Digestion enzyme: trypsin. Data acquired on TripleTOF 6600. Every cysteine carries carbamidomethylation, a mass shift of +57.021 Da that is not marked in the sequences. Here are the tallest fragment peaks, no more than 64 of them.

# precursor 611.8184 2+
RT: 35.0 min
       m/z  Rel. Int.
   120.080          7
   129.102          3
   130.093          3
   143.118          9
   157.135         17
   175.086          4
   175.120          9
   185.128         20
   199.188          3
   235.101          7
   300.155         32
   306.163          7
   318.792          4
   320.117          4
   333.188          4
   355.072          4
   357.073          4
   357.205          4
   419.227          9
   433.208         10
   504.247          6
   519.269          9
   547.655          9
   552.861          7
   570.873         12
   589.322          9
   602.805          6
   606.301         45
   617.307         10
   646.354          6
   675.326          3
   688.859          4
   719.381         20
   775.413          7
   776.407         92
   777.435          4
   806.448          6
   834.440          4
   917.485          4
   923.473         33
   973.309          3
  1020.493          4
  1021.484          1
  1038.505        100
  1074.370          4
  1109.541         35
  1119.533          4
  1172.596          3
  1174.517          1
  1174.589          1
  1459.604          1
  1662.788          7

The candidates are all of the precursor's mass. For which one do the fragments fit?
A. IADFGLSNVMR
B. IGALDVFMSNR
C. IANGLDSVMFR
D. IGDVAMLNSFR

IADFGLSNVMR, option A. A count of matched b and y ions gives 13 for A, 2 for B, 4 for C and 2 for D.

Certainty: high
Labelled peaks: 120.080 (imm F); 157.135 (a2); 175.120 (y1); 185.128 (b2); 300.155 (b3); 306.163 (y2); 433.208 (internal DFGL); 504.247 (b5); 519.269 (y4); 602.805 (precursor-H2O++); 606.301 (y5); 719.381 (y6); 776.407 (y7); 917.485 (b9); 923.473 (y8); 1020.493 (y9-H2O); 1021.484 (y9-NH3); 1038.505 (y9); 1109.541 (y10)